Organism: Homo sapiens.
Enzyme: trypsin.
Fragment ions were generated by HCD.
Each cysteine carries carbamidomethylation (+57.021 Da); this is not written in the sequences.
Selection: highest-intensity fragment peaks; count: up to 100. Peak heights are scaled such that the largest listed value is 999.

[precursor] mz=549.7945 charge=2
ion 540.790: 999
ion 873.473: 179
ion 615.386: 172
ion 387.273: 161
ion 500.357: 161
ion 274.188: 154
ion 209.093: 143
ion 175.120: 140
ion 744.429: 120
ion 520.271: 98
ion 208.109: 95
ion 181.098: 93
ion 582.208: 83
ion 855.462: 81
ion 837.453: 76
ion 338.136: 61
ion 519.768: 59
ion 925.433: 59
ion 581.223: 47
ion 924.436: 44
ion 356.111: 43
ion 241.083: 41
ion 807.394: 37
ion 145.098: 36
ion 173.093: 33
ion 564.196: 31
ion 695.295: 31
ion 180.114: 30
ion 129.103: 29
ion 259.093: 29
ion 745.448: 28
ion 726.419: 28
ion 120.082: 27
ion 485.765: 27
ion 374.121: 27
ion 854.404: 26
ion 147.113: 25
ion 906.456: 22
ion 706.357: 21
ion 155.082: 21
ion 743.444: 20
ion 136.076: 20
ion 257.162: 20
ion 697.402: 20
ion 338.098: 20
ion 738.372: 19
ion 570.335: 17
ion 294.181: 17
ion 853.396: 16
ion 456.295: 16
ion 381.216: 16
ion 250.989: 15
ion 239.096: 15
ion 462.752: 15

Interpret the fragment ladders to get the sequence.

The precursor, m/z 549.7945 with charge state 2+, has neutral mass 1097.574 Da.

y ladder (C-terminus first), start = water + proton (19.018):
y1 175.120: +156.102 = R
y2 274.188: +99.068 = V
y3 387.273: +113.085 = L/I
y4 500.357: +113.084 = L/I
y5 615.386: +115.029 = D
y6 744.429: +129.043 = E
y7 873.473: +129.044 = a mass that would fit E
Final y -> MH+: 225.11 = a gap that could be P + Q

Putting the steps together: [gap 225.11][gap 129.044]EDLLVR. This is not a full sequence. L stands for leucine or isoleucine, which have the same mass.

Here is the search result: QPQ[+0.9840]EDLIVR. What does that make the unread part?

- QP: calculated 225.111, observed 225.11
- Q[+0.9840]: calculated 129.043, observed 129.044
Calculated mass 1097.572 Da; observed 1097.574 Da.

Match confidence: 0.99
Ions assigned: {"y1": 175.120, "b2-H2O": 208.109, "b2-NH3": 209.093, "internal-Q[+0.9840]E-H2O": 241.083, "y2-NH3": 257.162, "internal-Q[+0.9840]E": 259.093, "y2": 274.188, "b3-NH3": 338.136, "internal-Q[+0.9840]ED-H2O": 356.111, "internal-Q[+0.9840]ED": 374.121, "y3": 387.273, "y8++": 485.765, "y4": 500.357, "precursor-H2O++": 540.790, "b5-H2O": 581.223, "b5-NH3": 582.208, "y5": 615.386, "b6-NH3": 695.295, "y6-H2O": 726.419, "y6": 744.429, "b7-H2O": 807.394, "y7-H2O": 855.462, "y7": 873.473, "b8-H2O": 906.456}